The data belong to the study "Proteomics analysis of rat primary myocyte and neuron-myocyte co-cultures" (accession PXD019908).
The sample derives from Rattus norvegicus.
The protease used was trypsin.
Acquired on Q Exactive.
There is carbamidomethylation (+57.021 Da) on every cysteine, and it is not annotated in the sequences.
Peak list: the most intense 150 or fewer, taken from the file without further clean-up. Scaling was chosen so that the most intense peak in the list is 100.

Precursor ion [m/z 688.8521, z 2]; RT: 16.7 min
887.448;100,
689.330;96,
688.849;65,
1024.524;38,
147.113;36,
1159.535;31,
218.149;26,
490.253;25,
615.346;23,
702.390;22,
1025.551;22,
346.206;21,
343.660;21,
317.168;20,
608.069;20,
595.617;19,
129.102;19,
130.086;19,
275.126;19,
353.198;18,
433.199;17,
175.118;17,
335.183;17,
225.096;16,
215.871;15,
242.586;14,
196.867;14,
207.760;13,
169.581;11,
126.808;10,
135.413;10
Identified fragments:
| m/z | ion |
|---|---|
| 129.102 | y1-H2O |
| 130.086 | y1-NH3 |
| 147.113 | y1 |
| 218.149 | y2 |
| 225.096 | internal-SH |
| 275.126 | internal-HH |
| 335.183 | b3-H2O |
| 346.206 | y4 |
| 353.198 | b3 |
| 490.253 | b4 |
| 615.346 | y7 |
| 702.390 | y8 |
| 887.448 | y10 |
| 1024.524 | y11 |
Best candidate: KSHHANSPTAGAAK, probability 99%
Theoretical neutral mass: 1375.6957 Da; Mass error: -4.4 ppm; Intensity explained: 49%; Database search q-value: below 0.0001; Observed mass: 1375.690 Da